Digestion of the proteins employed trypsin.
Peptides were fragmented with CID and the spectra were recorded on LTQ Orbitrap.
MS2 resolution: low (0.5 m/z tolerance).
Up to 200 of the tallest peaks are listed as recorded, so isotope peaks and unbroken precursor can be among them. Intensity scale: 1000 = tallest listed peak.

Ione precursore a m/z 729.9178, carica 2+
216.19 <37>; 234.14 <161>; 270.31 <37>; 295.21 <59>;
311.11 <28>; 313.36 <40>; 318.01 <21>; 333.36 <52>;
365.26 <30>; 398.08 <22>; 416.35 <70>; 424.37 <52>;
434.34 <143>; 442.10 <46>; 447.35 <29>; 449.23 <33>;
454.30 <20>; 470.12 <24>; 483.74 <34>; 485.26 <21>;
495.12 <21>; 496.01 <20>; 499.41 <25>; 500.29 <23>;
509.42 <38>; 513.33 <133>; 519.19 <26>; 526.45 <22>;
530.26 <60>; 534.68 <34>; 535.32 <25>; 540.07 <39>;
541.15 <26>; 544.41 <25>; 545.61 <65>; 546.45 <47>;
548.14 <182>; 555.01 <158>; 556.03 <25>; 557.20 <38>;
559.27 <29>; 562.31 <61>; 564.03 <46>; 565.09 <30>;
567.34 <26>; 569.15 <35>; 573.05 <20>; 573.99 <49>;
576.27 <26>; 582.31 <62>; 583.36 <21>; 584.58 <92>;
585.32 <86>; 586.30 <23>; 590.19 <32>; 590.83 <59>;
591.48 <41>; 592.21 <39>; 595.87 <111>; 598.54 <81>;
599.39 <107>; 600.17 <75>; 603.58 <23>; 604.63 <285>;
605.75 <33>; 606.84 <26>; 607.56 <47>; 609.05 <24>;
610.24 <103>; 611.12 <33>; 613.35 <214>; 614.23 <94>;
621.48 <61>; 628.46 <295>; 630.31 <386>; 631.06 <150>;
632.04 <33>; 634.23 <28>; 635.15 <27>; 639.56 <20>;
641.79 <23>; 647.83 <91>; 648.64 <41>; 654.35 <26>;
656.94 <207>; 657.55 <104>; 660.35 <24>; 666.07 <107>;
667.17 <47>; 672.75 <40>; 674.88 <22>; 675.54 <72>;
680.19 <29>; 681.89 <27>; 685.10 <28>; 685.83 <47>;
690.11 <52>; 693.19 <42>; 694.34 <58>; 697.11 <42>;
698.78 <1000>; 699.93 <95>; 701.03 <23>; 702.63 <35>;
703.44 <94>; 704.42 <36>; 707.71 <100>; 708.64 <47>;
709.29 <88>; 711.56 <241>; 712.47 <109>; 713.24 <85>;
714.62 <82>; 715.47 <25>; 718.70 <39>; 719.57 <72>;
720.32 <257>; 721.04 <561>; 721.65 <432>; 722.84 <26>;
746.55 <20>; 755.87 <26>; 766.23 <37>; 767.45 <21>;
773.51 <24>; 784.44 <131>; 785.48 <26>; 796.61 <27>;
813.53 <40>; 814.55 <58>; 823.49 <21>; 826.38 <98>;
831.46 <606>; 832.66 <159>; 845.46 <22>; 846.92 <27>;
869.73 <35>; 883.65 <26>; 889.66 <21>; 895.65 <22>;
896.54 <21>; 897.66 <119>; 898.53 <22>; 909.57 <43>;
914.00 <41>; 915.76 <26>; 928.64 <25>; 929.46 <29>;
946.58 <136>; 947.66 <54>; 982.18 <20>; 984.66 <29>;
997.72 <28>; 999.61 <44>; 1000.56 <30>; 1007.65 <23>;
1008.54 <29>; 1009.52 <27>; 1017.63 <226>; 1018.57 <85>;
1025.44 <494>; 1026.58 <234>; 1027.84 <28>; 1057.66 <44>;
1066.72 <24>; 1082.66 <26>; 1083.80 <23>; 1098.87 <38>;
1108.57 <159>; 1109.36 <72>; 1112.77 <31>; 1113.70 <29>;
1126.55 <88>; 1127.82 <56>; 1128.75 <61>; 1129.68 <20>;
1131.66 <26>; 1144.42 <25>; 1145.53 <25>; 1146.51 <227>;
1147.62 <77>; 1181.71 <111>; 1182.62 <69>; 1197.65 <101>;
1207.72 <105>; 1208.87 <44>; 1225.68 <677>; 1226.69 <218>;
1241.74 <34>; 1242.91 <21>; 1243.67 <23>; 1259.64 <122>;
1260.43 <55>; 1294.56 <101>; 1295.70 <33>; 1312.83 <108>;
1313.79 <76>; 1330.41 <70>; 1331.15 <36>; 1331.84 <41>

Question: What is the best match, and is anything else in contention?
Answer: AKIEADRLQTVSK [99%]

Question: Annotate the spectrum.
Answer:
1225.68  b11
831.46  y7
721.04  parent-H2O^2+
1025.44  b9
630.31  y11^2+
628.46  b6
1026.58  b9 isotope
1146.51  y10
1017.63  y9
1226.69  b11 isotope
234.14  y2
1108.57  b10-H2O
434.34  y4
946.58  y8
513.33  b5
784.44  b7
1259.64  y11
897.66  b8
1312.83  b12
1207.72  b11-H2O
610.24  b6-H2O
1294.56  b12-H2O
1126.55  b10
1018.57  y9 isotope
1147.62  y10 isotope
1313.79  b12 isotope
562.31  y5
295.21  b3-H2O
947.66  y8 isotope
1208.87  b11-H2O isotope
611.12  b6-H2O isotope
785.48  b7 isotope
898.53  b8 isotope

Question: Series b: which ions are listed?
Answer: b5, b6, b7, b8, b9, b10, b11 and b12.

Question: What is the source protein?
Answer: Peptidoglycan DD-metalloendopeptidase family protein (LNN31_04955, A0ABY6HH96, Acetobacterium wieringae), residues 171 to 183 (shared; other genes: 2).

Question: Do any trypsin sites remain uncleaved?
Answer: The chain stayed uncut after K2 and R7, which makes 2.